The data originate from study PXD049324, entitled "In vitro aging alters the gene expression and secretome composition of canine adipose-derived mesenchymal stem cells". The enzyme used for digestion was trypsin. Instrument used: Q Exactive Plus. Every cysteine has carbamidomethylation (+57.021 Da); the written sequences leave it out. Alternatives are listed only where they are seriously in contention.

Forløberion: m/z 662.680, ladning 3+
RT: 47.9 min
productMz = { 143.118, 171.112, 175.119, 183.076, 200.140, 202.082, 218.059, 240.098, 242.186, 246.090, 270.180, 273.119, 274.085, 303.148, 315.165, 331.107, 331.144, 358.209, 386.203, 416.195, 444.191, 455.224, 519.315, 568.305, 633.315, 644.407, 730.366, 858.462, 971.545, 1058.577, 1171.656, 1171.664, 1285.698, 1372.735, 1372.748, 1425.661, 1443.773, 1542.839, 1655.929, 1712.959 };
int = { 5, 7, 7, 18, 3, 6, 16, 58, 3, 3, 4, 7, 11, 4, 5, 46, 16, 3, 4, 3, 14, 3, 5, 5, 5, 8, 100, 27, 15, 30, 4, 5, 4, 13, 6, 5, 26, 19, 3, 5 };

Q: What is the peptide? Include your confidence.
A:
* (ac)-ACGLVASNLSLKPGQCLR [high]

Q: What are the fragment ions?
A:
175.119: y1
633.315: y5
730.366: y6
858.462: y7
971.545: y8
1058.577: y9
1171.664: y10
1285.698: y11
1372.735: y12
1443.773: y13
1542.839: y14
1655.929: y15
1712.959: y16
274.085: b2
331.107: b3
444.191: b4
246.090: a2
416.195: a4
143.118: GL-CO internal
171.112: GL internal
202.082: SN internal
218.059: CG internal
242.186: LK internal
270.180: GLV internal
273.119: ASN internal
315.165: SNL internal
331.144: CGL internal
386.203: ASNL internal

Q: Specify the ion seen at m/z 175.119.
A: The m/z 175.119 peak is y1, meaning the last residue (R), charge 1+.

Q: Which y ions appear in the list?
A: y1, y5, y6, y7, y8, y9, y10, y11, y12, y13, y14, y15 and y16.

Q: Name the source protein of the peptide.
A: Galectin (A0A8C0QJS6), residues 2 to 19.

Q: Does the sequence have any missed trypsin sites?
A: None present.